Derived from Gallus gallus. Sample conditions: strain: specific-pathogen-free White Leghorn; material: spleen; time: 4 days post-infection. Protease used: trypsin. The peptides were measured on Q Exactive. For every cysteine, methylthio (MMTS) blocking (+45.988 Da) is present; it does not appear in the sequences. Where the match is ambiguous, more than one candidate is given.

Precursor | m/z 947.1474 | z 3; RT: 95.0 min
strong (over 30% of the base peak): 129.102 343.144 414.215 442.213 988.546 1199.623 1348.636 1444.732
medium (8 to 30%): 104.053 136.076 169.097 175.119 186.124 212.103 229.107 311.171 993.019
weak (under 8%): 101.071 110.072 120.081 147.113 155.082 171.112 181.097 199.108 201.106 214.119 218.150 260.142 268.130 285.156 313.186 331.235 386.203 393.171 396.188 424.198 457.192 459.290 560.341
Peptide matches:
- MPNVPSTQPAIMKPTEEPPAYTQIAK, strong, 90%
Elemental formula: C126H203N31O39S2; Monoisotopic mass: 2838.4296 Da; Share of listed intensity explained: 85%; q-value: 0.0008; Protein match: Secretory carrier-associated membrane protein (SCAMP1, A0A8V0YF89); Species: Gallus gallus; Neutral mass: 2838.420 Da
Explained peaks:
101.071 Q immonium
104.053 M immonium
129.102 y1-H2O
136.076 Y immonium
147.113 y1
169.097 internal PA
171.112 internal PT-CO
181.097 internal PT-H2O
186.124 internal NV-CO
199.108 internal PT
201.106 a2
212.103 internal PN
214.119 internal NV
218.150 y2
260.142 internal MK
311.171 internal PNV
313.186 internal QIA
331.235 y3
343.144 b3
414.215 a4
424.198 b4-H2O
442.213 b4
457.192 internal PTEE
459.290 y4
560.341 y5
988.546 y9
993.019 y18^2
1199.623 y22^2
1444.732 y13